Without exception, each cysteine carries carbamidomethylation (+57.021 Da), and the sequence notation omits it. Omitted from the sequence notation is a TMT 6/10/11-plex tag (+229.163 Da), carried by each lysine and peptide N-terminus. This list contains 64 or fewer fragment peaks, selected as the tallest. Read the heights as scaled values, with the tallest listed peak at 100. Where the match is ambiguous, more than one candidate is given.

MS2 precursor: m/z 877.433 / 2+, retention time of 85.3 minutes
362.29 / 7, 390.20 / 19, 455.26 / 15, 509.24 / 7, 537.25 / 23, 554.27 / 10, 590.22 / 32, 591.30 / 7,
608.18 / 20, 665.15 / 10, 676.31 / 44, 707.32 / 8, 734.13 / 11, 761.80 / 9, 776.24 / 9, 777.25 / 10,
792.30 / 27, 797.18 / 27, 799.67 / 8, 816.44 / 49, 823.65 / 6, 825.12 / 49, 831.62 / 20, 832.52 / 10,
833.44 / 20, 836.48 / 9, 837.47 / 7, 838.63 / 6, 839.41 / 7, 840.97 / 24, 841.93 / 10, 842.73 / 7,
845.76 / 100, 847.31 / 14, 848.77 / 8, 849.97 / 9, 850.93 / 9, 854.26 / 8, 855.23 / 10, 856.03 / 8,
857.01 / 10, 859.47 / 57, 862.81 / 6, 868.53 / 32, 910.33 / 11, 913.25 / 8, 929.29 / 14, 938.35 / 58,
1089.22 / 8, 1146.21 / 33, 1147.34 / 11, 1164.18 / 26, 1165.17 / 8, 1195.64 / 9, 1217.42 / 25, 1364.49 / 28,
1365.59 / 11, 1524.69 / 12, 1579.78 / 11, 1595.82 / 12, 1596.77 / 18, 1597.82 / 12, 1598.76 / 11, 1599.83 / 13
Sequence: CFAGCLPESSLQR (99%)
Mods: only the fixed ones; Molecular formula: C71[13C]4H121N20[15N]O23S2; Monoisotopic mass: 1752.8490 Da; Intensity explained: 46%; Source protein: TBC1 domain family member 7 (TBC1D7, Q9P0N9); Observed mass: 1752.851 Da; Residues the ladder does not order: P7-E8, S9-Q12
Fragment assignments: a1 = 362.29 | b1 = 390.20 | a2 = 509.24 | b2 = 537.25 | y5 = 590.22 | y5 13C = 591.30 | b3 = 608.18 | b4 = 665.15 | a5 = 797.18 | y7 = 816.44 | b5 = 825.12 | prec-18^2 = 868.53 | a6 = 910.33 | y8 = 929.29 | b6 = 938.35 | y9 = 1089.22 | y10 = 1146.21 | y10 13C = 1147.34 | b8 = 1164.18 | b8 13C = 1165.17 | y11 = 1217.42 | y12 = 1364.49 | y12 13C = 1365.59 | b12 = 1579.78

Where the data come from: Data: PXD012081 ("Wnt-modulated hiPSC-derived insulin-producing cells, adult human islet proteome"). Origin (species): Homo sapiens. The sample: run type: fraction series; material: hiPSC-derived pancreatic endocrine cells and adult pancreatic islets (mixed in TMT pool); extract: basic pH reversed-phase peptide fraction. Proteolysis was carried out with trypsin. Precursors were fragmented using CID; instrument: Orbitrap Fusion. Fragment m/z values are accurate only to about 0.5.